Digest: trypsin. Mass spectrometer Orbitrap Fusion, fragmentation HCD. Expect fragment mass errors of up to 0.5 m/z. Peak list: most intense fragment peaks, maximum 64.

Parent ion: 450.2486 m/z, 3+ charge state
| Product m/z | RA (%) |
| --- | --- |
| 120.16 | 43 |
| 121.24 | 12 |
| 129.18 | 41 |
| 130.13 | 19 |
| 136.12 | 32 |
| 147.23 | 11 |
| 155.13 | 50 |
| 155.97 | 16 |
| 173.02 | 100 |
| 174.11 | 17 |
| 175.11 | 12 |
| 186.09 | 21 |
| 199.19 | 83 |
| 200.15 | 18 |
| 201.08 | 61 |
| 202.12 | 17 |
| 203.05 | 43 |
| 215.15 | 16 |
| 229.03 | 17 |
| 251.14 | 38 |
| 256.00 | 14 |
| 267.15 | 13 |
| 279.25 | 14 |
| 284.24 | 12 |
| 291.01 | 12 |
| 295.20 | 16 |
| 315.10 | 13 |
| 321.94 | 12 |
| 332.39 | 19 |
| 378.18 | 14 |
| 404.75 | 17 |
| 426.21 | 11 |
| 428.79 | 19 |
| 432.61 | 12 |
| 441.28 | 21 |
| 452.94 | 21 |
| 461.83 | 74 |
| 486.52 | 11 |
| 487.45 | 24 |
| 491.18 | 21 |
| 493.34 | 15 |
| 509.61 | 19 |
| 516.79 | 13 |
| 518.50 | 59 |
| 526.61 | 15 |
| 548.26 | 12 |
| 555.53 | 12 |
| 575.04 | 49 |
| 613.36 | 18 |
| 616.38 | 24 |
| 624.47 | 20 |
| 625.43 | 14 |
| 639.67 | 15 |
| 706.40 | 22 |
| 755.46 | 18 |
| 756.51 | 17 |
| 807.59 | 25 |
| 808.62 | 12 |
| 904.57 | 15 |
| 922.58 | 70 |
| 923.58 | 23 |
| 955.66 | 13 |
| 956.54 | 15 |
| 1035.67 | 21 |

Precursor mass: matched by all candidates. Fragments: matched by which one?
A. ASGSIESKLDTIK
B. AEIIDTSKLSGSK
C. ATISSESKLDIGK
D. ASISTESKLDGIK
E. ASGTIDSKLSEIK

AEIIDTSKLSGSK (B).

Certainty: 99%
Labelled peaks: 129.18 y1-H2O, 147.23 y1, 173.02 a2, 201.08 b2, 291.01 y3, 378.18 y4, 461.83 y9^2, 486.52 b9^2, 491.18 y5, 518.50 y10^2, 575.04 y11^2, 639.67 y12^2, 706.40 y7, 807.59 y8, 808.62 y8 isotope, 922.58 y9, 923.58 y9 isotope, 1035.67 y10